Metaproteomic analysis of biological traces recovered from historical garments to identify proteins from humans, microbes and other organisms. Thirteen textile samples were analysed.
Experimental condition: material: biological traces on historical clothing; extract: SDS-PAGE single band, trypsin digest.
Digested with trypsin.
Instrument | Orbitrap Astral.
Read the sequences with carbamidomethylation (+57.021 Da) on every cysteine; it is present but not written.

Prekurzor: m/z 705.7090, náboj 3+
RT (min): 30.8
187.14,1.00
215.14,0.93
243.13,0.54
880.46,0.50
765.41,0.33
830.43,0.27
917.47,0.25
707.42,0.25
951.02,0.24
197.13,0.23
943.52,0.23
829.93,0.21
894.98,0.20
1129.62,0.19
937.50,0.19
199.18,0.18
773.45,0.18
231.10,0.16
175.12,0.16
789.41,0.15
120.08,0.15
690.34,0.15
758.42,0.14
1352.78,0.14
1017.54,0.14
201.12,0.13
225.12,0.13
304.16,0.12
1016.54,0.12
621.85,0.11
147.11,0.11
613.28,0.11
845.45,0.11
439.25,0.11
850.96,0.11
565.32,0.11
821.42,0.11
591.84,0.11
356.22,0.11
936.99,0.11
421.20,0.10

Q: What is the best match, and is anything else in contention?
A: ELITEGTELLVQVEKEER
Match confidence: very strong

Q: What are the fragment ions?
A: 175.12 -> y(1), 215.14 -> a(2), 225.12 -> b(2)-H2O, 231.10 -> internal TE, 243.13 -> b(2), 304.16 -> y(2), 356.22 -> b(3), 439.25 -> b(4)-H2O, 565.32 -> y(9)^2+, 621.85 -> y(10)^2+, 690.34 -> y(5), 765.41 -> y(13)^2+, 789.41 -> y(6), 821.42 -> y(14)-NH3^2+, 829.93 -> y(14)^2+, 830.43 -> y(14)^2+ isotope, 880.46 -> y(15)^2+, 917.47 -> y(7), 936.99 -> y(16)^2+, 937.50 -> y(16)^2+ isotope, 1016.54 -> y(8), 1017.54 -> y(8) isotope, 1129.62 -> y(9)

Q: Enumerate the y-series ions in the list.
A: y1, y2, y5, y6, y7, y8, y9, y10, y13, y14, y15 and y16.

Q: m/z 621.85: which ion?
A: It is y(10)^2+ at m/z 621.85: the last 10 residues (LLVQVEKEER), charge 2+.

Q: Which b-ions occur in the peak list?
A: b2 and b3.